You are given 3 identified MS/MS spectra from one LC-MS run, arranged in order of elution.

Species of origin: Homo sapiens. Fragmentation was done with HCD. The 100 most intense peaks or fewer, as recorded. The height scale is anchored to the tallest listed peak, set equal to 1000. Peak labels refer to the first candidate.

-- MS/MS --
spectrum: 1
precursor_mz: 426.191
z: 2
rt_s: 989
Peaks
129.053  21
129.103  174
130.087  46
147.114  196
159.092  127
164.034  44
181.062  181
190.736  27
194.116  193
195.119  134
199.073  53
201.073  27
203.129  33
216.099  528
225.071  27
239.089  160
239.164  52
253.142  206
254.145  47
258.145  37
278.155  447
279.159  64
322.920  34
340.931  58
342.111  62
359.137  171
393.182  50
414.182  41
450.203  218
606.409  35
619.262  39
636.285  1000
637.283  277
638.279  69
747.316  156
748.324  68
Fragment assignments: y1-H2O (129.10), y1-NH3 (130.09), y1 (147.11), imm. W (159.09), b2-NH3 (199.07), b2 (216.10), y2 (278.16), y2 iso1 (279.16), int(WGD) (359.14), y3 (393.18), y4 (450.20), y5-NH3 (619.26), y5 (636.29), y5 iso1 (637.28), y6-NH3 (747.32), y6-NH3 iso1 (748.32)
Rank 1: SQWGDMK (confidence 99%)
Modifications: none
Organism: Homo sapiens
Precursor neutral mass: 850.367 Da
Order not shown by the fragments: S1-Q2

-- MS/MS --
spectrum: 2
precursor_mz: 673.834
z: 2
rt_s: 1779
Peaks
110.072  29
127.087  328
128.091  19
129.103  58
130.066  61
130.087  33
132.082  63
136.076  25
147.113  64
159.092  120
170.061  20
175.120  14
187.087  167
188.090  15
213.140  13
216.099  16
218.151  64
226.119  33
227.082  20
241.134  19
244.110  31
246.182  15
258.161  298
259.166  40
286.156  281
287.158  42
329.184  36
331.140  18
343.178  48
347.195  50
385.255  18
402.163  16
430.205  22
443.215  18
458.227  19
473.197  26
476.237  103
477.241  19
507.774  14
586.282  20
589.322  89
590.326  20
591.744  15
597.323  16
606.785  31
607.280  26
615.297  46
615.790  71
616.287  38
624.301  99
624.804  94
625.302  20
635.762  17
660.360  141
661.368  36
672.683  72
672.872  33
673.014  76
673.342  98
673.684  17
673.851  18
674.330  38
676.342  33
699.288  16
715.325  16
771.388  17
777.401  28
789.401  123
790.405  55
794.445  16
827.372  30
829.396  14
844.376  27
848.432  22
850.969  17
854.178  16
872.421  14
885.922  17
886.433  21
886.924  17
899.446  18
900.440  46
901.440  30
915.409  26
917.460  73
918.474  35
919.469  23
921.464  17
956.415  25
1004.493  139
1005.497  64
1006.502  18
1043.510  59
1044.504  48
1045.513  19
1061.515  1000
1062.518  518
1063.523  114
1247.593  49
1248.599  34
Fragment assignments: y1-H2O (129.10), y1-NH3 (130.09), y1 (147.11), imm. W (159.09), int(SQ) (216.10), y2 (218.15), int(WG) (244.11), a2 (258.16), a2 iso1 (259.17), b2 (286.16), b2 iso1 (287.16), y3-H2O (329.18), int(WGS) (331.14), b3 (343.18), y3 (347.20), int(GSQE) (402.16), int(EALE) (443.22), y4-H2O (458.23), y4 (476.24), y4 iso1 (477.24), y5 (589.32), y5 iso1 (590.33), y11-H2O^2+ (615.30), y11-NH3^2+ (615.79), y11-NH3^2+ iso1 (616.29), y11^2+ (624.30), y11^2+ iso1 (624.80), y11^2+ iso2 (625.30), y6 (660.36), y6 iso1 (661.37), y7-H2O (771.39), y7 (789.40), y7 iso1 (790.41), y8-H2O (899.45), y8-NH3 (900.44), y8-NH3 iso1 (901.44), y8 (917.46), y9 (1004.49), y9 iso1 (1005.50), y9 iso2 (1006.50), y10-H2O (1043.51), y10-H2O iso1 (1044.50), y10-H2O iso2 (1045.51), y10 (1061.52), y10 iso1 (1062.52), y10 iso2 (1063.52), y11 (1247.59), y11 iso1 (1248.60)
Rank 1: VWGSQEALEEAK (confidence 99%)
Modifications: none
Organism: Homo sapiens
Precursor neutral mass: 1345.653 Da
Order not shown by the fragments: none

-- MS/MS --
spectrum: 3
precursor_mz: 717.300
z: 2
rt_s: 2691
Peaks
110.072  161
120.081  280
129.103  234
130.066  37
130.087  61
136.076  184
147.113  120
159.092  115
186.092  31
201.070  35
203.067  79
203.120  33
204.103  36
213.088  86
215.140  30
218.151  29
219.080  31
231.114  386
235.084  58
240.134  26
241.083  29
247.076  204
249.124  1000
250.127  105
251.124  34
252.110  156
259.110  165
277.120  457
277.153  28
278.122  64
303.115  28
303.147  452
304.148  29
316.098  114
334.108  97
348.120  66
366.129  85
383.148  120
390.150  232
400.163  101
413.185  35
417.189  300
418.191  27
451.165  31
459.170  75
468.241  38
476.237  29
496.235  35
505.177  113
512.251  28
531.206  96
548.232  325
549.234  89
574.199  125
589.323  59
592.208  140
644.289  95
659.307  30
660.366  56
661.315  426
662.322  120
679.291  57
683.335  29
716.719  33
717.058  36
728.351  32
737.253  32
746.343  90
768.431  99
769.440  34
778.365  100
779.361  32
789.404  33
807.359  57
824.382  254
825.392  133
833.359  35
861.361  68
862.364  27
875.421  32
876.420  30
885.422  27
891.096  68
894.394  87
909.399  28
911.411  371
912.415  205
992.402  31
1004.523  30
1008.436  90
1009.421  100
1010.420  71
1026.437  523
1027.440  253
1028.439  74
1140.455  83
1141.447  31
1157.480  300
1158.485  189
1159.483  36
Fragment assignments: imm. H (110.07), imm. F (120.08), imm. Y (136.08), int(DS) (203.07), int(MD-CO) (219.08), int(MD) (247.08), a2 (249.12), a2 iso1 (250.13), int(NH) (252.11), b2-H2O (259.11), b2 (277.12), b2 iso1 (278.12), y2 (303.15), y2 iso1 (304.15), int(MDS-H2O) (316.10), int(MDS) (334.11), int(DSY-H2O) (348.12), int(DSY) (366.13), b3-H2O (390.15), y3-NH3 (400.16), y3 (417.19), y3 iso1 (418.19), int(LMNH) (496.24), b4-H2O (505.18), y4-NH3 (531.21), y4 (548.23), y4 iso1 (549.23), b5-H2O (592.21), y5-NH3 (644.29), y5 (661.32), y5 iso1 (662.32), y6-NH3 (807.36), y6 (824.38), y6 iso1 (825.39), y7-NH3 (894.39), y7 (911.41), y7 iso1 (912.42), y8-H2O (1008.44), y8-NH3 (1009.42), y8-NH3 iso1 (1010.42), y8 (1026.44), y8 iso1 (1027.44), y8 iso2 (1028.44), y9-NH3 (1140.46), y9 (1157.48), y9 iso1 (1158.49), y9 iso2 (1159.48)
Rank 1: EFMDSYLMNHF (confidence 99%)
Modifications: none
Organism: Homo sapiens
Precursor neutral mass: 1432.585 Da
Order not shown by the fragments: E1-F2, H10-F11